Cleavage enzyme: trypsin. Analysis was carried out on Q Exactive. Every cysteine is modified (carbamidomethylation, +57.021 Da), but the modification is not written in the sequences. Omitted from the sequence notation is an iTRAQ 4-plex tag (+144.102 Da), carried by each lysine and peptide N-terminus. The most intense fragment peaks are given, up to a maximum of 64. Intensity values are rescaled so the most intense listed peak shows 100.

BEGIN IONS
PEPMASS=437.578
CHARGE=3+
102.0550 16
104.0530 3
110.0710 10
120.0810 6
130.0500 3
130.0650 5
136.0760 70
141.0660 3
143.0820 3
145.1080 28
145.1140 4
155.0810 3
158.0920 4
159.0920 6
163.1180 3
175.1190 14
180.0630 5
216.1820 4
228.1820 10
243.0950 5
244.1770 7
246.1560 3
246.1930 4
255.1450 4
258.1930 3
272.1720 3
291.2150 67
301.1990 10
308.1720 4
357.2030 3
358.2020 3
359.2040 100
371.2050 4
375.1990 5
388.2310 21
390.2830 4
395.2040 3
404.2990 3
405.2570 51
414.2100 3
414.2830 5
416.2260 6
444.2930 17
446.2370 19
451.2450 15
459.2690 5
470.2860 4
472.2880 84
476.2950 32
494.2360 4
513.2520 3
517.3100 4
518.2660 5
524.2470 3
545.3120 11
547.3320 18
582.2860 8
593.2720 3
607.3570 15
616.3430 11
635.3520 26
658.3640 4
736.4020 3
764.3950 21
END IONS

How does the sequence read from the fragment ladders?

Since the precursor at m/z 437.578 has charge 3+, its neutral mass is 1309.712 Da.

y ladder as read from the C-terminus, with water plus a proton (19.018) as the base:
y1 291.2150: +272.1972 = K(+144.10)
y2 405.2570: +114.0420 = N
y3 476.2950: +71.0380 = A
y4 547.3320: +71.0370 = A
MH+ exceeds the last y ion by 763.39, corresponding to an unresolved gap

Stepping through the b ions from the N-terminus, beginning from a proton (1.007):
b1 244.1770: +243.1697 = V with the terminal +144.10
b2 359.2040: +115.0270 = D
b3 472.2880: +113.0840 = L/I
b4 635.3520: +163.0640 = Y
b5 764.3950: +129.0430 = E

So the match is VDLYEAANK, and its mass works out to 1309.712 Da. The masses do not tell L from I, so that choice is not read from the ladders.

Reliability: 0.99
Annotated peaks: 291.2150 -> y1, 405.2570 -> y2, 476.2950 -> y3, 547.3320 -> y4, 244.1770 -> b1, 359.2040 -> b2, 472.2880 -> b3, 635.3520 -> b4, 764.3950 -> b5, 388.2310 -> y2-NH3, 459.2690 -> y3-NH3, 658.3640 -> y5-H2O, 216.1820 -> a1, 444.2930 -> a3, 607.3570 -> a4, 736.4020 -> a5, 143.0820 -> internal AA, 102.0550 -> immonium E, 136.0760 -> immonium Y, 145.1080 -> tag ion